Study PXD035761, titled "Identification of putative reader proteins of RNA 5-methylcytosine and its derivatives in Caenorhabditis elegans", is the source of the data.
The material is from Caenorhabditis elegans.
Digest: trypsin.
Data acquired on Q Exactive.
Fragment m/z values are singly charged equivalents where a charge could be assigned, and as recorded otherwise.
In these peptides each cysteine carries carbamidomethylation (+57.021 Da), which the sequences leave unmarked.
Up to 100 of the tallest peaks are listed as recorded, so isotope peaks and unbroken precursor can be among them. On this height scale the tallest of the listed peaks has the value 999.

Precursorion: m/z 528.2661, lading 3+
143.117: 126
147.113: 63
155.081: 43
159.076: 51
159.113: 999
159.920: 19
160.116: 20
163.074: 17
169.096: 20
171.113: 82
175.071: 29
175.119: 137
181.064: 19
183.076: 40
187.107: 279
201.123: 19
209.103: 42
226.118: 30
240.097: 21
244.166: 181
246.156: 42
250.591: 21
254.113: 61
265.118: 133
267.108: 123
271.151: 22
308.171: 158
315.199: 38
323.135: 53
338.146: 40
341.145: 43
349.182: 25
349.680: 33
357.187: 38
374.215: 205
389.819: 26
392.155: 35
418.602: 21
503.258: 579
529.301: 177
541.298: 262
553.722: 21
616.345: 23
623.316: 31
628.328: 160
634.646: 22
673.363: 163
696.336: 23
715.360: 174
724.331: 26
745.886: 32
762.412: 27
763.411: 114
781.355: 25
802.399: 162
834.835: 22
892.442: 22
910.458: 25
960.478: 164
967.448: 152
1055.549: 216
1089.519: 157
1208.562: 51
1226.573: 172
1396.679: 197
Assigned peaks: 175.119 = y1 +R, 246.156 = y2 +A, 374.215 = y3 +Q, 503.258 = y4 +E, 616.345 = y5 +I, 673.363 = y6 +G, 802.399 = y7 +E, 960.478 = y9 +TG, 1089.519 = y10 +E, 1226.573 = y11 +H, 1396.679 = y13 +VA, 187.107 = b2 +SV, 623.316 = b6, 967.448 = b10, 357.187 = y3-NH3, 1208.562 = y11-H2O, 169.096 = b2-H2O, 159.113 = a2, 143.117 = internal VA-CO, 159.076 = internal TG, 171.113 = internal VA, 209.103 = internal AH, 267.108 = internal HE, 308.171 = internal VAH, 338.146 = internal AHE, 160.116 = a2 13C
Hits:
1. SVVAHETGEGIEQAR, 99%
PTMs: none
Elemental formula: C65H107N21O25
Error: +1.1 ppm
Cleavages seen: 11 of 14
Species: Caenorhabditis elegans
Order taken from the database: S1-V2, V3-A4, T7-G8